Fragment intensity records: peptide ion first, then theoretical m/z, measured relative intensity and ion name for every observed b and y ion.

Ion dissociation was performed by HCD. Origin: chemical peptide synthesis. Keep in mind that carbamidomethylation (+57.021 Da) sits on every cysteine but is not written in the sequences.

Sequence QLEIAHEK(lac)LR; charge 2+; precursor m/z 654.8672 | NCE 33
175.1190=30% "y1"
242.1499=23% "b2"
288.2030=6% "y2"
371.1925=25% "b3"
377.7140=24% "y5++"
413.2325=15% "y6++"
469.7745=10% "y7++"
484.2766=4% "b4"
488.3191=15% "y3"
534.2958=10% "y8++"
590.8379=9% "y9++"
617.3617=35% "y4"
692.3726=3% "b6"
754.4206=78% "y5"
825.4577=100% "y6"
938.5418=48% "y7"
1067.5844=68% "y8"
1180.6685=8% "y9"

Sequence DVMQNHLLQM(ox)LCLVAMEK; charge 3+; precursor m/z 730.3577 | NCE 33
147.1128=73% "y1"
215.1026=81% "b2"
276.1554=38% "y2"
407.1959=45% "y3"
478.2330=100% "y4"
577.3014=60% "y5"
613.7864=23% "b10++"
690.3855=65% "y6"
725.3035=36% "b6"
838.3876=47% "b7"
951.4717=66% "b8"
1079.5303=58% "b9"
1226.5657=25% "b10"
1339.6497=16% "b11"

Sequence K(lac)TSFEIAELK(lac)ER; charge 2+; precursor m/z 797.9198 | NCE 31
175.1190=58% "y1"
302.1711=70% "b2"
389.2031=46% "b3"
504.2776=30% "y3"
536.2715=12% "b4"
617.3617=40% "y4"
646.3427=2% "b10++"
665.3141=19% "b5"
710.8640=2% "b11++"
746.4043=47% "y5"
778.3981=12% "b6"
817.4414=93% "y6"
849.4352=1% "b7"
930.5255=61% "y7"
978.4778=7% "b8"
1059.5681=61% "y8"
1091.5619=1% "b9"
1206.6365=48% "y9"
1293.6685=100% "y10"
1394.7162=26% "y11"
1420.7206=1% "b11"

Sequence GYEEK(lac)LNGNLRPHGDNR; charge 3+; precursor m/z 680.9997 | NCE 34
175.1190=41% "y1"
221.0921=37% "b2"
289.1619=90% "y2"
350.1347=11% "b3"
426.2152=7% "y7++"
461.2103=3% "y4"
479.1772=4% "b4"
482.7572=5% "y8++"
539.7787=5% "y9++"
568.2894=33% "y10++"
625.3109=78% "y11++"
673.8386=7% "b11++"
681.8529=100% "y12++"
695.3220=27% "y6"
781.9109=66% "y13++"
846.4323=76% "y14++"
876.9186=4% "b15++"
910.9536=62% "y15++"

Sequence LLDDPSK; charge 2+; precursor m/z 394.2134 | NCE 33
147.1128=19% "y1"
227.1754=9% "b2"
234.1448=17% "y2"
331.1976=100% "y3"
337.6714=2% "y6++"
446.2245=13% "y4"
561.2515=33% "y5"
674.3356=26% "y6"